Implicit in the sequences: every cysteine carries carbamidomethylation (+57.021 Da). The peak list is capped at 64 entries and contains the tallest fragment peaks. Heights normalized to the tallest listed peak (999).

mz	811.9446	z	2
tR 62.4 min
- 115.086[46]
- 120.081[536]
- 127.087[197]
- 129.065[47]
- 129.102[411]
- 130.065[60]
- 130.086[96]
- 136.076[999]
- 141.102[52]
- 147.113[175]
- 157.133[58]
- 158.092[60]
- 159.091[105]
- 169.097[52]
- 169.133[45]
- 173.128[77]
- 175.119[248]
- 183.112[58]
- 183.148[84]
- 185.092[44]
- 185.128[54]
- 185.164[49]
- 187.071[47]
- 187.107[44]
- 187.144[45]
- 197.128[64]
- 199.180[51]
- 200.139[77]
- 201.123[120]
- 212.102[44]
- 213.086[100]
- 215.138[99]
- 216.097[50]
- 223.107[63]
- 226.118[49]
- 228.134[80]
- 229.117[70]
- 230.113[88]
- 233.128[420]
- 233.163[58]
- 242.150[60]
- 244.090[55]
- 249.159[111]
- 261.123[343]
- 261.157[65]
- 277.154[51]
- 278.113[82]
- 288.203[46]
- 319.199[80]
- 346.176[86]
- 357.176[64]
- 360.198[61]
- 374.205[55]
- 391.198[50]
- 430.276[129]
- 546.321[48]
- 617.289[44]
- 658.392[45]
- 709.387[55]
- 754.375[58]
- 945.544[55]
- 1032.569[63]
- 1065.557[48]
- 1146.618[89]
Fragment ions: 136.076 [immonium Y], 175.119 [y1], 430.276 [y4], 201.123 [b2], 1146.618 [y11], 346.176 [b3-H2O], 173.128 [a2], 1032.569 [y10], 158.092 [y1-NH3], 183.112 [b2-H2O], 945.544 [y9], 391.198 [int. YLN], 288.203 [y2], 658.392 [y6]
Likeliest peptide: LSYLNSSSIIDAALR (very likely, 90%)
Modifications: none | Elemental formula: C71H119N19O24 | Calculated mass: 1621.8675 Da | Intensity explained: 31% | Cleavages seen: 8 of 14 | Observed mass: 1621.875 Da

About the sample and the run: Digestion protease: trypsin. Fragmentation used: HCD.